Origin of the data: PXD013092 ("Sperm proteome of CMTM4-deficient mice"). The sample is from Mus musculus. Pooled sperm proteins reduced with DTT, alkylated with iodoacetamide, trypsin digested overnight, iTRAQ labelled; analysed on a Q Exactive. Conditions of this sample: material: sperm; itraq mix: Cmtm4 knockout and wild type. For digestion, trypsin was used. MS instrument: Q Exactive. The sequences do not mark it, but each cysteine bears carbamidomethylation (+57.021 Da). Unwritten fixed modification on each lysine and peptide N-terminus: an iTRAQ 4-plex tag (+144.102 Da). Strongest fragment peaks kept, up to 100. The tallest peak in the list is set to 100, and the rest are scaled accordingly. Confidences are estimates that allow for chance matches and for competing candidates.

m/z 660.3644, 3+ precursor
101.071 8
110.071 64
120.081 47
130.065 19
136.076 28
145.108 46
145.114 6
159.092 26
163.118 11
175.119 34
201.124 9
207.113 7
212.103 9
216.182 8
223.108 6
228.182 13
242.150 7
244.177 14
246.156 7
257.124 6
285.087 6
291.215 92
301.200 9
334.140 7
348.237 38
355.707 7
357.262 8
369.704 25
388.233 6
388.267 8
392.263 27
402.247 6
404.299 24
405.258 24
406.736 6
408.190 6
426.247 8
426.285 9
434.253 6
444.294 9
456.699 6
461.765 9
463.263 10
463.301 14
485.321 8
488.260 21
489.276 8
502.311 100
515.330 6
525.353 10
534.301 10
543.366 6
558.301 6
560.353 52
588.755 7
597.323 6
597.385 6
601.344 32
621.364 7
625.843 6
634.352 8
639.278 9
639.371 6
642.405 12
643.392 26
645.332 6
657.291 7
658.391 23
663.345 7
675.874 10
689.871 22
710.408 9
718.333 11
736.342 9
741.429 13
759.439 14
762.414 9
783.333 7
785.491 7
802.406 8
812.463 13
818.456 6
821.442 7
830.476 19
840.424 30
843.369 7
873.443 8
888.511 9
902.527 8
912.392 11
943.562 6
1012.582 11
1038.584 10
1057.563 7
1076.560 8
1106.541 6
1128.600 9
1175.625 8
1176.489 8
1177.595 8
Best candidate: GNTALHIAALAGQDEVVR
Confidence: probable
Competing matches: -
Mods: only the fixed ones; Matched intensity: 21%; Cleavages seen: 8 of 17; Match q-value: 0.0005
Explained peaks: y(1) (175.119) | y(7) (802.406) | y(8) (873.443) | y(10) (1057.563) | y(11) (1128.600) | y(13)++ (689.871) | b(4) (488.260) | b(5) (601.344) | b(6)++ (369.704) | b(7)++ (426.247) | b(8)++ (461.765) | imm Q (101.071) | imm H (110.071) | tag ion (145.108)